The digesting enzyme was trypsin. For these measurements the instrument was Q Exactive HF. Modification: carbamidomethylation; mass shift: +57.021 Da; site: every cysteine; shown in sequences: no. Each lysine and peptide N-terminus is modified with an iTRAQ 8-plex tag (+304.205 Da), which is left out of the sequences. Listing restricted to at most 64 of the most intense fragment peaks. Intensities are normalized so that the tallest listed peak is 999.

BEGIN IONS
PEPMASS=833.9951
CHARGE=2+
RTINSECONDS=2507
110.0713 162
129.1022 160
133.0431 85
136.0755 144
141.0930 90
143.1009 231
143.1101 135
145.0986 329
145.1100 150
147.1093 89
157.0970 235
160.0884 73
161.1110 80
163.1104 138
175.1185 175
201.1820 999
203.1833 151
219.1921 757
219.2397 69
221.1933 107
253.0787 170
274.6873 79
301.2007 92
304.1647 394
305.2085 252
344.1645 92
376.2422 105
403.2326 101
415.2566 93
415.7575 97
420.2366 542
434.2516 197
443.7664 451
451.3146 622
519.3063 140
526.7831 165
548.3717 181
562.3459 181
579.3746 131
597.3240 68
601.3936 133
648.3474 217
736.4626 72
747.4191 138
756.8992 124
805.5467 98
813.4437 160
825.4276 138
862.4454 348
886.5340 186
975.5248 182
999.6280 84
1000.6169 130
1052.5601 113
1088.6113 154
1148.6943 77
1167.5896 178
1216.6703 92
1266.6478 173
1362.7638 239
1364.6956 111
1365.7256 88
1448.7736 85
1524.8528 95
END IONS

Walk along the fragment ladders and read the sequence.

Converting the precursor at m/z 833.9951 (2+) to neutral mass gives 1665.976 Da.

We read the y series from the C-terminus, starting from water plus a proton (19.018):
y1 451.3146: +432.2968 = K(+304.21)
y2 579.3746: +128.0600 = Q
y4 805.5467: +226.1721 = a mass that would fit L/I + L/I
y? 1148.6943: +343.1476 = a stretch that the mass alone does not identify
MH+ minus the last y ion: 518.29 = maybe D + V, after taking off the terminal +304.21; order not shown

The b series goes from the N-terminus, and its starting value is a proton (1.007):
b1 420.2366: +419.2293 = D with the terminal +304.21
b2 519.3063: +99.0697 = V
b3 648.3474: +129.0411 = E
b4 747.4191: +99.0717 = V
b5 862.4454: +115.0263 = D
b6 975.5248: +113.0794 = L/I
b7 1088.6113: +113.0865 = L/I
b8 1216.6703: +128.0590 = Q
MH+ minus water minus the last b ion: 432.30 = K(+304.21)

Sequence matched: DVEVDLLQK (theoretical mass 1665.976 Da). Telling L from I takes more than these masses.

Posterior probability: 0.99
Labelled peaks: 420.2366 b1, 451.3146 y1, 519.3063 b2, 562.3459 y2-NH3, 579.3746 y2, 648.3474 b3, 747.4191 b4, 805.5467 y4, 862.4454 b5, 975.5248 b6, 1088.6113 b7, 1148.6943 y7, 1216.6703 b8